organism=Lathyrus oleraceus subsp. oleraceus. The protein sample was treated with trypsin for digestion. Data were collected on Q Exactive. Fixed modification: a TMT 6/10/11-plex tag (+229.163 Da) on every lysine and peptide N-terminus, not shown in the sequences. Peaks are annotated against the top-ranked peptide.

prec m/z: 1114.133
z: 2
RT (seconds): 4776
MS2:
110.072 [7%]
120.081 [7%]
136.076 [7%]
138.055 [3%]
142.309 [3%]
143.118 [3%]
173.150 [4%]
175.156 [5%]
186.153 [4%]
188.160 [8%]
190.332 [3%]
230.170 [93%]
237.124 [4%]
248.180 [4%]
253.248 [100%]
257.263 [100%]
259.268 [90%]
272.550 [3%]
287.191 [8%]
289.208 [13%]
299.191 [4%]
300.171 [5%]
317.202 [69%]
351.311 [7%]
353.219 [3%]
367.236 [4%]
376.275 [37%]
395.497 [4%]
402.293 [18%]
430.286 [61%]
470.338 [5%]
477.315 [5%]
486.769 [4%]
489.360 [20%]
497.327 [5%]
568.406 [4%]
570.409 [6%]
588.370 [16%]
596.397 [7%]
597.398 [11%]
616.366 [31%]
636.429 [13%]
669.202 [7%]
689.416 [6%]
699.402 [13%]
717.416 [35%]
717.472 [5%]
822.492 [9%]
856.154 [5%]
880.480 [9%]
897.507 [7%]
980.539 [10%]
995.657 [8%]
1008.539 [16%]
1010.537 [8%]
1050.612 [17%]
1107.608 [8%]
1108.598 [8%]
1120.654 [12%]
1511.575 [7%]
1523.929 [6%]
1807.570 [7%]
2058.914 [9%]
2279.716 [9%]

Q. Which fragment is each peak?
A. 120.081 immonium F, 136.076 immonium Y, 230.170 whole tag, 289.208 a1, 317.202 b1, 376.275 y1, 402.293 a2, 430.286 b2, 489.360 y2, 588.370 a3, 616.366 b3, 636.429 y3, 689.416 a4, 699.402 b4-H2O, 717.416 b4, 822.492 y5, 880.480 b5, 980.539 a6, 1008.539 b6, 1107.608 b7, 1120.654 y8

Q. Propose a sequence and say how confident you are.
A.
* SLWTYQVGLQGEFLK (0.99)

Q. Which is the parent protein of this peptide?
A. Beta-galactosidase (KIW84_071897, A0A9D4VLY0, Pisum sativum), residues 620 to 634.

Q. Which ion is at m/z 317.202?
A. The peak at m/z 317.202 is assigned to b1, which represents the first residue (S), charge 1+.